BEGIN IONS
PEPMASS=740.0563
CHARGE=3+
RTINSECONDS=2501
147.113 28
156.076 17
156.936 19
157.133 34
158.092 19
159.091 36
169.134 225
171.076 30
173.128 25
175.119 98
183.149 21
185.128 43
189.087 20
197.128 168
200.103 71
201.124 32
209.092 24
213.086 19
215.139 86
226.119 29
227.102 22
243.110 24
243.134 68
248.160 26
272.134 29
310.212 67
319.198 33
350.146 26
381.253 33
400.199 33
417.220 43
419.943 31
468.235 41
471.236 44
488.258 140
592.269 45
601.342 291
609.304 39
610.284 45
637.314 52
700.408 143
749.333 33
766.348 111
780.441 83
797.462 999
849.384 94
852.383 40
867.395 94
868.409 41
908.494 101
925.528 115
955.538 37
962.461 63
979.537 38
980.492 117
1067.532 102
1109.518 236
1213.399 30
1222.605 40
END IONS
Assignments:
y1: 175.119
y3: 417.220
y4: 488.258
y5: 601.342
y6: 700.408
y7: 797.462
y8: 925.528
b7: 766.348
b8: 867.395
b10: 1109.518
b11: 1222.605
y1-17: 158.092
y2-17: 272.134
y4-17: 471.236
y7-17: 780.441
y8-17: 908.494
y9-17: 979.537
b8-18: 849.384
b9-18: 962.461
int. LA-28: 157.133
int. PV-28: 169.134
int. SL-28: 173.128
int. LA: 185.128
int. PV: 197.128
int. AQ: 200.103
int. SL: 201.124
int. TI: 215.139
int. QP: 226.119
int. NQ: 243.110
int. IE: 243.134
int. PVL: 310.212
Proposed peptide: GSLNQHETIELAQPVLAQNR - 0.99
PTMs: none; Elemental formula: C94H156N30O32; Theoretical neutral mass: 2217.1502 Da; Error: -1.4 ppm; Intensity explained: 78%; Backbone bonds with an ion: 11 of 19; Neutral mass: 2217.147 Da

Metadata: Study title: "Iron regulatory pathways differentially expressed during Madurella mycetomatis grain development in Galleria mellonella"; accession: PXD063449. Species of origin: Madurella mycetomatis. Recorded for this sample: strain: MM55; material: mycelia; treatment: iron limitation; time: 7 days; medium: iron-deplete yeast nitrogen base with glucose and glutamine, pH 6.5; extract: SDS lysate, FASP tryptic digest. Digest: trypsin. Spectra from Q Exactive, fragmentation method HCD.